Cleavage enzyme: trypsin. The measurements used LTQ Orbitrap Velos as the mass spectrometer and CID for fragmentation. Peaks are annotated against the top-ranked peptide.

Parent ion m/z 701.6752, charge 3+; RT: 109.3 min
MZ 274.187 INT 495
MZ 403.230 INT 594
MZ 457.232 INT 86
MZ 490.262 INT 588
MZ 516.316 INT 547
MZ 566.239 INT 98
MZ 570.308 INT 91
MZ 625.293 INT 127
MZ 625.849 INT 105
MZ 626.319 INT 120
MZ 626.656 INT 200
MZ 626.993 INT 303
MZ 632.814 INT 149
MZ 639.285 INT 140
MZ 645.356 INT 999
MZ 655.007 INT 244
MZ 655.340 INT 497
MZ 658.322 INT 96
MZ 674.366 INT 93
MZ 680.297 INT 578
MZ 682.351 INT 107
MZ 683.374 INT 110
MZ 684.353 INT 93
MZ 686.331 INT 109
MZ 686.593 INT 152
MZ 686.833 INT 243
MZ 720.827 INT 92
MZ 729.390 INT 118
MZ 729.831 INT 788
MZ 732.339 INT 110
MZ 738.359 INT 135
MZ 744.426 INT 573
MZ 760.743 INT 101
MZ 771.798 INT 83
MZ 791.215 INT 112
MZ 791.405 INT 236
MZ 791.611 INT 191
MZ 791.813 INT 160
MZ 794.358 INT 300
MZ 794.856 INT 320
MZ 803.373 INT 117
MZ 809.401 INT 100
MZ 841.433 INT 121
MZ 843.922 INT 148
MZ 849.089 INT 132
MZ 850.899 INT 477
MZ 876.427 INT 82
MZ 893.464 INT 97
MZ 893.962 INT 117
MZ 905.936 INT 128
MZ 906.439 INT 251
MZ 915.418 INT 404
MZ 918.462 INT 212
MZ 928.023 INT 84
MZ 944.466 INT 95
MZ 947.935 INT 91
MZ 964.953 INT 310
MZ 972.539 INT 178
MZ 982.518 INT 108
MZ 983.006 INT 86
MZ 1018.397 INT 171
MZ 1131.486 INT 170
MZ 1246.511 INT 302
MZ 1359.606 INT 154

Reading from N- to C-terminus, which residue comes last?
R, arginine.

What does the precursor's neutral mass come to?
2102.004 Da, obtained as 3 × (m/z − 1.00728).

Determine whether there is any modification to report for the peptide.
No, nothing to report.

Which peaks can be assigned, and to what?
ion	m/z
y5	645.36
y3	403.23
y6	744.43
y4	516.32
y2	274.19
b11	1246.51
y8	972.54
b9	1018.40
b10	1131.49
b12	1359.61
y14++	843.92
y15++ iso1	893.96
y15++	893.46
DLVE internal	457.23

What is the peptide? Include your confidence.
- ADMVDDEELLDLVELEVR: 0.99

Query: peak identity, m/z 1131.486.
The peak at m/z 1131.486 is assigned to b10, which represents the first 10 residues (ADMVDDEELL), charge 1+.

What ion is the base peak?
The signal at m/z 645.356 corresponds to y5, namely the last 5 residues (ELEVR), charge 1+.